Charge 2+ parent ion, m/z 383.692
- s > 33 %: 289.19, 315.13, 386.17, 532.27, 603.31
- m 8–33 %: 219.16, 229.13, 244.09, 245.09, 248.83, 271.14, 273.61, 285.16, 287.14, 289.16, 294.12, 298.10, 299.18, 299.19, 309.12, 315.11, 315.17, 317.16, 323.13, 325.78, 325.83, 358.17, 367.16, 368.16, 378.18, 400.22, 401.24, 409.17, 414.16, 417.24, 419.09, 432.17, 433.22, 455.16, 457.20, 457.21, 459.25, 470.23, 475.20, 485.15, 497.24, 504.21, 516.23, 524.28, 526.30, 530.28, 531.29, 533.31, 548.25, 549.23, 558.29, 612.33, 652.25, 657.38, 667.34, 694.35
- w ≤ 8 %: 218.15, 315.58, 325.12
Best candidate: YADQAAK (0.99)
Monoisotopic mass: 765.3657 Da
Intensity explained: 37%
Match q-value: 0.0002
Protein match: Molybdopterin-guanine dinucleotide biosynthesis protein A (CCNA_02098, A0A0H3C9I1)
Stretches of unproven order: A6-K7
Interpreted peaks: y2 (218.15); y3 (289.19); y4 (417.24); y5 (532.27); y6 (603.31); b5 (549.23); y4-NH3 (400.22); internal QAA (271.14); internal ADQ (315.13); internal ADQA (386.17)

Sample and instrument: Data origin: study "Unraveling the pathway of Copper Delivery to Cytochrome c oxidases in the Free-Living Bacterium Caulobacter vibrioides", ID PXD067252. Taxonomy: Caulobacter vibrioides NA1000. The sample: strain: NA1000; material: whole cells. Digestion enzyme: trypsin. Instrument for these spectra: timsTOF Pro.